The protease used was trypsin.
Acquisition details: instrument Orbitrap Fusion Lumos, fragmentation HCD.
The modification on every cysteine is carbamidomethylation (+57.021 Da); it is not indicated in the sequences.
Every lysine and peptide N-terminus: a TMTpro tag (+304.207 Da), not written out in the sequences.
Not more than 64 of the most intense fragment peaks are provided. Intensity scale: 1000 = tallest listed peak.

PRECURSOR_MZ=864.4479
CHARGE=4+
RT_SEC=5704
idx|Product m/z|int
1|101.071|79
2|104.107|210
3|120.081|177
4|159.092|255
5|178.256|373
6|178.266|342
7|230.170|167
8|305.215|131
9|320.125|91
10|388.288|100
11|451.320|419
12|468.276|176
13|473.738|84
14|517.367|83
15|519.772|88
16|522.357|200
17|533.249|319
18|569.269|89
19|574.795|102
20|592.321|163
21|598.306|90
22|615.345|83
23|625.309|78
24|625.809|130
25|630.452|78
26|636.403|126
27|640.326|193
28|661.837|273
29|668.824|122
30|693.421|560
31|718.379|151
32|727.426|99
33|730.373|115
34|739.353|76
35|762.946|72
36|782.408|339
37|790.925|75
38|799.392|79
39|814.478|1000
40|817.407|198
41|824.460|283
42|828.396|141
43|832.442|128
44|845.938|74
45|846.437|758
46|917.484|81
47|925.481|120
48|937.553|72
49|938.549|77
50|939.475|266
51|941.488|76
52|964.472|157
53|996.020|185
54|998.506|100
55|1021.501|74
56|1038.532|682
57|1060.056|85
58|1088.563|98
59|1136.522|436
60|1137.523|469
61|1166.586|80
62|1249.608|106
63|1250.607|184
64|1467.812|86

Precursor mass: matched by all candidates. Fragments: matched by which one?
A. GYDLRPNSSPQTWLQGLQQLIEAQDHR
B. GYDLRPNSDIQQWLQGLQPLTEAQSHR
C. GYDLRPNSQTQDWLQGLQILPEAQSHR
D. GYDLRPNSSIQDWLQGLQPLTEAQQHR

Answer: B

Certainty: confident
Assignments: 101.071 [immonium Q]; 159.092 [immonium W]; 305.215 [cleaved tag]; 519.772 [y9(2+)]; 574.795 [y10-H2O(2+)]; 598.306 [y5]; 640.326 [b3]; 661.837 [b9(2+)]; 718.379 [b10(2+)]; 782.408 [b11(2+)]; 828.396 [y7]; 846.437 [b12(2+)]; 939.475 [b13(2+)]; 941.488 [y8]; 996.020 [b14(2+)]; 1021.501 [y9-NH3]; 1038.532 [y9]; 1060.056 [b15(2+)]; 1088.563 [b16(2+)]; 1166.586 [y10]
Another precursor seems to contribute: YFDSFGDLSSASAIMGNAK [z=3] - 451.320 [y1]; 522.357 [y2]; 615.345 [b2]; 636.403 [y3]; 693.421 [y4]; 730.373 [b3]; 817.407 [b4]; 824.460 [y5]; 964.472 [b5]; 1136.522 [b7]; 1249.608 [b8]